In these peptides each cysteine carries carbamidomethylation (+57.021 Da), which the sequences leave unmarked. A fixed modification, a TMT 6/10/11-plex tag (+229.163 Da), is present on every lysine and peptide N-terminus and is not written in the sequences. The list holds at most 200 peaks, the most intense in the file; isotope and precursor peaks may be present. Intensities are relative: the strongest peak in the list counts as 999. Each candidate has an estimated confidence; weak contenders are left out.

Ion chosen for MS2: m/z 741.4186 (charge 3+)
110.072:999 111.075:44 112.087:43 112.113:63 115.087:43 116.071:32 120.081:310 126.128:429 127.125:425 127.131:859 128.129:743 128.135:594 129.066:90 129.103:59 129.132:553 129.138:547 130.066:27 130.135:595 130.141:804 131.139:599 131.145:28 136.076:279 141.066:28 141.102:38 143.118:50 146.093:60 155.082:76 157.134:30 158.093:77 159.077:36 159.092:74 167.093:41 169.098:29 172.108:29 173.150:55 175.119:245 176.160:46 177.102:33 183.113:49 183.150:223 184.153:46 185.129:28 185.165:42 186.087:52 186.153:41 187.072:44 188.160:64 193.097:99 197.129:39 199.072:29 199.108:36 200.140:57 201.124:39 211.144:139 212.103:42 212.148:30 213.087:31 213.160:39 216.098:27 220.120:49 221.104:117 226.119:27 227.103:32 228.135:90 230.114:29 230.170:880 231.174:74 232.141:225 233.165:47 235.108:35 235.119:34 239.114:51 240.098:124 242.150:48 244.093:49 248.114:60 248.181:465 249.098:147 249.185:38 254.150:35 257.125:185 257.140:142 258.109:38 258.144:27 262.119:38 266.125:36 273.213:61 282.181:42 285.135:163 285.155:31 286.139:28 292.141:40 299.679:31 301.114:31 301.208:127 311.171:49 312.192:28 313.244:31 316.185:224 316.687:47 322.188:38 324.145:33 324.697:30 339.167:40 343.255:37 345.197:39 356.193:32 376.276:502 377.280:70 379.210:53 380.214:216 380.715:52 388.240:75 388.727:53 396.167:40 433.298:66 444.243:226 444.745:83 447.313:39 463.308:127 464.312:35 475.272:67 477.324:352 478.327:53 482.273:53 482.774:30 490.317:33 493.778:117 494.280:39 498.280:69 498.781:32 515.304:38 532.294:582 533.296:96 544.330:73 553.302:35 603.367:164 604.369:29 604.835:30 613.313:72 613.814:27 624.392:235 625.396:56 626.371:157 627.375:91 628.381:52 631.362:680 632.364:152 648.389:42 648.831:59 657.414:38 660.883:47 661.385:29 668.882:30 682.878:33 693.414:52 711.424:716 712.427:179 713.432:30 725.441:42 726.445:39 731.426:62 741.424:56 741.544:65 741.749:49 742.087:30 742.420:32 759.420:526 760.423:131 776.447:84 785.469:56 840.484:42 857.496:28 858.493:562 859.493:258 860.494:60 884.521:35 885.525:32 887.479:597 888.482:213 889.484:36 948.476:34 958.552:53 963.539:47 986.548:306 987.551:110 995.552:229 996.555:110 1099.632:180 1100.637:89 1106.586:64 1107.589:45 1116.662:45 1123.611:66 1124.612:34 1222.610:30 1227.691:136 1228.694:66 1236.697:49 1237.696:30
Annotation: 376.276 -> y1, 477.324 -> y2, 624.392 -> y3, 711.424 -> y4, 858.493 -> y5, 995.552 -> y6, 498.280 -> y6^2+, 1123.611 -> y7, 1236.697 -> y8, 301.208 -> b1, 388.240 -> b2, 475.272 -> b3, 532.294 -> b4, 631.362 -> b5, 759.420 -> b6, 887.479 -> b7, 986.548 -> b8, 1099.632 -> b9, 1227.691 -> b10, 682.878 -> b11^2+, 693.414 -> y4-H2O, 840.484 -> y5-H2O, 1106.586 -> y7-NH3, 553.302 -> y7-H2O^2+, 273.213 -> a1, 603.367 -> a5, 731.426 -> a6, 958.552 -> a8, 185.165 -> int. VL-CO, 200.140 -> int. VQ-CO, 213.160 -> int. VL, 228.135 -> int. VQ, 235.108 -> int. FS, 242.150 -> int. LQ, 257.125 -> int. QQ, 257.140 -> int. HF-CO, 266.125 -> int. QH, 285.135 -> int. HF, 285.155 -> int. GVQ, 356.193 -> int. VQQ, 379.210 -> int. LQH, 110.072 -> immonium H, 120.081 -> immonium F, 230.170 -> cleaved tag, 126.128 -> reporter ion, 127.125 -> reporter ion, 127.131 -> reporter ion, 128.129 -> reporter ion, 128.135 -> reporter ion, 129.132 -> reporter ion, 129.138 -> reporter ion, 130.135 -> reporter ion, 130.141 -> reporter ion, 131.139 -> reporter ion, 131.145 -> reporter ion, 111.075 -> immonium H isotope, 231.174 -> cleaved tag isotope, 258.144 -> int. HF-CO isotope, 286.139 -> int. HF isotope, 377.280 -> y1 isotope, 478.327 -> y2 isotope, 498.781 -> y6^2+ isotope, 533.296 -> b4 isotope, 604.369 -> a5 isotope, 625.396 -> y3 isotope, 632.364 -> b5 isotope, 712.427 -> y4 isotope, 713.432 -> y4 2nd isotope, 760.423 -> b6 isotope, 859.493 -> y5 isotope, 860.494 -> y5 2nd isotope, 888.482 -> b7 isotope, 889.484 -> b7 2nd isotope, 987.551 -> b8 isotope, 996.555 -> y6 isotope, 1100.637 -> b9 isotope, 1107.589 -> y7-NH3 isotope, 1124.612 -> y7 isotope, 1228.694 -> b10 isotope, 1237.696 -> y8 isotope
Shortlist:
1. ASSGVQQVLQHFSFTK, secure
Molecular formula: C95[13C]8H162N24[15N]2O28
Monoisotopic mass: 2221.2261 Da
Precursor error: +3.5 ppm
Cleavages seen: 15 of 15
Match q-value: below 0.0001
Precursor neutral mass: 2221.234 Da

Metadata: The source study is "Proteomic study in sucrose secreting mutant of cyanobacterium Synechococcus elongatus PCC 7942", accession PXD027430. The sample material stems from Synechococcus elongatus PCC 7942 = FACHB-805. Protein pellets digested with trypsin in ammonium bicarbonate/trifluoroethanol after TCEP/iodoacetamide; C18 StageTip cleanup; TMT labelling, pooled, SepPak cleanup; nanoLC C18 125 min gradient; Q Exactive HF-X, top-10 HCD. Enzyme: trypsin.